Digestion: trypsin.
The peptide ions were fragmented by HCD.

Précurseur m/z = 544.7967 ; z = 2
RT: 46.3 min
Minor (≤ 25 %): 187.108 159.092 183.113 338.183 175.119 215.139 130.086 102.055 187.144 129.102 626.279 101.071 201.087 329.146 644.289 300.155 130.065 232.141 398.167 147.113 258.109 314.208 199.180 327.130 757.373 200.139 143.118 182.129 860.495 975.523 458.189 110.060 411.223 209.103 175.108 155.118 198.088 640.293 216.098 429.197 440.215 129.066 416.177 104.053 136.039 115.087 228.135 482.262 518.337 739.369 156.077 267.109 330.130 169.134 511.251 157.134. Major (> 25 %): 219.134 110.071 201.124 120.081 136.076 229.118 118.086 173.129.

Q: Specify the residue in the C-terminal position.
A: V (valine).

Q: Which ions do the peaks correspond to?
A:
ion	m/z
Imm-Q	101.071
Imm-E	102.055
y1	118.086
a2	201.124
y2	219.134
b2	229.118
b3	300.155
y3-H2O	314.208
int. AEQ	329.146
int. EAE	330.130
int. AEQS	416.177
b4	429.197
int. EAEQ	458.189
b6-H2O	626.279
b6	644.289
b7-H2O	739.369
b7	757.373

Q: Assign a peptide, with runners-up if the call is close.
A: VEAEQSLITV (99%)

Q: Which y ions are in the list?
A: y1 and y2.